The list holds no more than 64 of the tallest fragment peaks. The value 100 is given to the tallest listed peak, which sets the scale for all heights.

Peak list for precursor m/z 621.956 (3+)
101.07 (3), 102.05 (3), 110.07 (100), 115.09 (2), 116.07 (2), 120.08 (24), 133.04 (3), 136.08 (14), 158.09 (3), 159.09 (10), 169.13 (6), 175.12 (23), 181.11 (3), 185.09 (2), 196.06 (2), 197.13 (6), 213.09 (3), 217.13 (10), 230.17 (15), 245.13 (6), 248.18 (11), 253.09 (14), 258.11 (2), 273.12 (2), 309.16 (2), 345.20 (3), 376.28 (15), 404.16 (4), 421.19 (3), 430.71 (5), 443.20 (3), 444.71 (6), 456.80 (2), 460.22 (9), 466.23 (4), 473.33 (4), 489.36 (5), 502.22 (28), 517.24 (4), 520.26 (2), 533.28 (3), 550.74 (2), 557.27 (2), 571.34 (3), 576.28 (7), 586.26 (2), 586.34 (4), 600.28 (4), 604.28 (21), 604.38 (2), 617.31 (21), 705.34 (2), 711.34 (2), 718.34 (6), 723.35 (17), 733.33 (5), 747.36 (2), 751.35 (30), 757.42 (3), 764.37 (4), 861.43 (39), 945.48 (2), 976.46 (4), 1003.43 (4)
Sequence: (tmt)-DDGSFHDPFPVMDR 99%
Modifications: a TMT 6/10/11-plex tag on the N-terminus; Formula: C79[13C]4H119N20[15N]O26S; Monoisotopic mass: 1862.8460 Da; Intensity explained: 79%; Backbone bonds with an ion: 12 of 13; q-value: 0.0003; Precursor neutral mass: 1862.846 Da; Residues whose order the peaks leave open: M12-D13
Annotated peaks:
m/z 175.12: y1+
m/z 421.19: y3+
m/z 520.26: y4+
m/z 617.31: y5+
m/z 309.16: y5++
m/z 764.37: y6+
m/z 861.43: y7+
m/z 976.46: y8+
m/z 345.20: b1+
m/z 460.22: b2+
m/z 517.24: b3+
m/z 604.28: b4+
m/z 751.35: b5+
m/z 444.71: b6++
m/z 1003.43: b7+
m/z 502.22: b7++
m/z 550.74: b8++
m/z 158.09: y1-NH3+
m/z 273.12: y2-NH3+
m/z 404.16: y3-NH3+
m/z 600.28: y5-NH3+
m/z 586.26: b4-H2O+
m/z 733.33: b5-H2O+
m/z 576.28: a4+
m/z 723.35: a5+
m/z 169.13: int(PV-CO)
m/z 185.09: int(DP-CO)
m/z 197.13: int(PV)
m/z 213.09: int(DP)
m/z 217.13: int(PF-CO)
m/z 245.13: int(PF)
m/z 253.09: int(HD)
m/z 443.20: int(PVMD)
m/z 110.07: imm H
m/z 120.08: imm F
m/z 230.17: intact tag

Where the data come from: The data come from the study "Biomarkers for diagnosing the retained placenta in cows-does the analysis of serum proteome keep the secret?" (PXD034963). Source organism: Bos taurus. The sample: material: serum; time: 12-24 h after calving; mixed groups: retained placenta and physiologic puerperium samples plus pooled internal standard. Protein digestion was performed with trypsin. Recorded on Q Exactive.